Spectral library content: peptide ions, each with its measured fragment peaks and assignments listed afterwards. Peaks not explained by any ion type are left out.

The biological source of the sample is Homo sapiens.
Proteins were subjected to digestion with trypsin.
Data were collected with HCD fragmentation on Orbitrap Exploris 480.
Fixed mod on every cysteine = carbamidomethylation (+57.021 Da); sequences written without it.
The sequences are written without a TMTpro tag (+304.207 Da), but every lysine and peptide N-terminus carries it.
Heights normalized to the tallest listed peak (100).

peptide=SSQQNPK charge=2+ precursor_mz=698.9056
	(305.215,20) (intact tag)
	(364.251,6) (a1)
	(392.247,21) (b1)
	(451.284,2) (a2)
	(451.320,13) (y1)
	(461.269,2) (b2-H2O)
	(479.279,9) (b2)
	(548.373,100) (y2)
	(579.342,7) (a3)
	(589.327,4) (b3-H2O)
	(607.337,17) (b3)
	(644.404,3) (y3-H2O)
	(645.389,3) (y3-NH3)
	(662.416,17) (y3)
	(689.897,3) (p-H2O++)
	(690.394,5) (p-NH3++)
	(707.402,9) (a4)
	(735.396,27) (b4)
	(773.449,4) (y4-NH3)
	(790.476,6) (y4)
	(821.444,9) (a5)
	(831.428,3) (b5-H2O)
	(832.414,3) (b5-NH3)
	(849.439,48) (b5)
	(946.494,2) (b6)
	(1005.566,4) (y6)
Certainty: confident

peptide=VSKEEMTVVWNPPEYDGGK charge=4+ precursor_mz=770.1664
	(136.075,12) (Imm-Y)
	(159.091,58) (Imm-W)
	(195.112,12) (internal PP)
	(199.107,12) (internal PE-CO)
	(227.102,21) (internal PE)
	(301.129,6) (internal WN)
	(305.214,13) (intact tag)
	(324.155,20) (internal PPE)
	(404.282,17) (b1)
	(451.319,16) (y1)
	(462.311,9) (b3++)
	(505.192,8) (internal PEYD)
	(508.341,18) (y2)
	(526.833,18) (b4++)
	(535.277,16) (y7++)
	(565.362,55) (y3)
	(583.803,97) (y8++)
	(591.354,37) (b5++)
	(602.245,16) (internal PPEYD)
	(656.874,41) (b6++)
	(680.389,36) (y4)
	(698.393,45) (b7-H2O++)
	(707.398,100) (b7++)
	(747.927,32) (b8-H2O++)
	(756.932,90) (b8++)
	(806.466,71) (b9++)
	(843.452,27) (y5)
	(954.482,8) (y6-H2O)
	(956.529,8) (b11++)
	(972.495,12) (y6)
	(1069.547,29) (y7)
	(1166.603,18) (y8)
Certainty: confident

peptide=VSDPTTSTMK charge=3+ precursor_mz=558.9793
	(161.092,4) (internal TS-CO)
	(171.076,7) (internal TS-H2O)
	(171.113,6) (internal PT-CO)
	(181.097,9) (internal PT-H2O)
	(189.087,2) (internal TS)
	(199.108,2) (internal PT)
	(305.215,8) (intact tag)
	(376.288,4) (a1)
	(404.283,13) (b1)
	(451.320,41) (y1)
	(473.304,3) (b2-H2O)
	(491.315,8) (b2)
	(582.360,23) (y2)
	(588.331,4) (b3-H2O)
	(606.342,100) (b3)
	(683.409,8) (y3)
	(703.395,4) (b4)
	(770.441,7) (y4)
	(776.448,2) (a5)
	(786.432,10) (b5-H2O)
	(804.442,6) (b5)
	(871.488,2) (y5)
	(887.479,1) (b6-H2O)
	(974.512,1) (b7-H2O)
Certainty: confident

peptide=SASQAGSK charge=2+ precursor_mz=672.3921
	(216.098,8) (internal SQ)
	(305.214,62) (intact tag)
	(364.251,22) (a1)
	(392.246,75) (b1)
	(435.289,20) (a2)
	(441.255,6) (y6++)
	(445.274,8) (b2-H2O)
	(451.320,53) (y1)
	(463.284,53) (b2)
	(522.321,14) (a3)
	(532.305,10) (b3-H2O)
	(538.352,41) (y2)
	(550.315,57) (b3)
	(595.373,95) (y3)
	(650.378,30) (a4)
	(660.365,18) (b4-H2O)
	(663.389,6) (p-H2O++)
	(663.883,8) (p-NH3++)
	(666.410,81) (y4)
	(678.374,100) (b4)
	(721.416,24) (a5)
	(749.411,81) (b5)
	(777.443,14) (y5-NH3)
	(794.469,20) (y5)
	(806.432,37) (b6)
	(865.470,10) (a7)
	(881.501,43) (y6)
	(893.463,32) (b7)
	(952.538,27) (y7)
Certainty: confident

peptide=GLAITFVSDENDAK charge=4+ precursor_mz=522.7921
	(120.081,68) (Imm-F)
	(175.071,4) (internal SD-CO)
	(185.056,3) (internal SD-H2O)
	(187.108,4) (internal VS)
	(187.144,3) (internal IT-CO)
	(197.128,5) (internal IT-H2O)
	(203.066,10) (internal SD)
	(215.139,3) (internal IT)
	(217.082,4) (internal DE-CO)
	(219.149,11) (internal FV-CO)
	(221.128,26) (internal TF-CO)
	(226.082,5) (internal EN-H2O)
	(230.077,3) (internal ND)
	(244.093,2) (internal EN)
	(245.077,6) (internal DE)
	(247.144,4) (internal FV)
	(249.123,18) (internal TF)
	(305.214,21) (intact tag)
	(332.109,5) (internal SDE)
	(341.109,4) (internal DEN-H2O)
	(348.192,2) (internal TFV)
	(359.119,3) (internal DEN)
	(362.236,15) (b1)
	(447.325,9) (a2)
	(451.320,100) (y1)
	(475.320,44) (b2)
	(504.346,5) (y2-H2O)
	(518.363,10) (a3)
	(546.357,100) (b3)
	(631.447,5) (a4)
	(637.384,10) (y3)
	(659.441,30) (b4)
	(742.478,22) (b5-H2O)
	(751.427,5) (y4)
	(760.488,18) (b5)
	(889.548,2) (b6-H2O)
	(907.557,6) (b6)
	(1082.529,3) (y7)
Certainty: confident

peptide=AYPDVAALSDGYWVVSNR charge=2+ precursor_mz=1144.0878
	(112.087,3) (Imm-R-NH3)
	(136.076,5) (Imm-Y)
	(158.093,3) (y1-NH3)
	(159.092,9) (Imm-W)
	(175.119,19) (y1)
	(213.087,6) (internal PD)
	(272.135,5) (y2-NH3)
	(286.155,3) (internal WV)
	(289.162,3) (y2)
	(305.214,17) (intact tag)
	(312.155,6) (internal PDV)
	(348.256,25) (a1)
	(359.167,5) (y3-NH3)
	(376.150,3) (internal YPD)
	(376.195,8) (y3)
	(376.251,87) (b1)
	(383.192,4) (internal PDVA)
	(407.171,7) (internal GYW)
	(454.229,5) (internal PDVAA)
	(458.237,3) (y4-NH3)
	(475.262,8) (y4)
	(506.240,5) (internal GYWV)
	(511.320,21) (a2)
	(539.315,48) (b2)
	(567.314,3) (internal PDVAAL)
	(574.330,6) (y5)
	(751.395,24) (b4)
	(760.410,5) (y6)
	(850.463,9) (b5)
	(921.499,8) (b6)
	(923.471,3) (y7)
	(962.484,3) (y8-H2O)
	(963.467,4) (y8-NH3)
	(980.495,100) (y8)
	(992.538,10) (b7)
	(1095.521,4) (y9)
	(1105.622,3) (b8)
	(1182.553,10) (y10)
	(1295.638,7) (y11)
	(1366.677,10) (y12)
	(1437.712,12) (y13)
	(1519.758,2) (y14-NH3)
	(1536.781,29) (y14)
	(1651.806,3) (y15)
	(1731.835,2) (y16-NH3)
	(1748.860,25) (y16)
	(1911.923,5) (y17)
Certainty: confident